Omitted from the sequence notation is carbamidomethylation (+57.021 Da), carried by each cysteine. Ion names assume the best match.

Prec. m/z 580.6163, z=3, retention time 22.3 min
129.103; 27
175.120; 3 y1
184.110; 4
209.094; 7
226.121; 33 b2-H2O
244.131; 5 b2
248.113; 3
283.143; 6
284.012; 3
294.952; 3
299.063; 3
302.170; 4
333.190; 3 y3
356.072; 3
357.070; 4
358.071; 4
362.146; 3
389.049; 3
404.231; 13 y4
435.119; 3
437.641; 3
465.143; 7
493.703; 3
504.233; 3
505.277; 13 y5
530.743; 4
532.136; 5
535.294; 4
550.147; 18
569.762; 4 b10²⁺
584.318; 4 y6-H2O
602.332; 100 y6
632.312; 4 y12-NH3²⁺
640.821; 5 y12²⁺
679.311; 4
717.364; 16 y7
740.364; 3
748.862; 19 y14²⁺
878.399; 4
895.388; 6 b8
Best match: DKTDTYGNKDPTAASR (0.99)
Molecular formula: C71H114N22O29; Theoretical neutral mass: 1738.8122 Da; Share of listed intensity explained: 62%; Bond coverage: 9 of 15; Protein's organism: Homo sapiens; Order not fixed by the main ion series: D1-K2, T3-D4, T5-N8, A14-S15

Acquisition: The sample comes from Homo sapiens. Spectra were acquired by HCD fragmentation.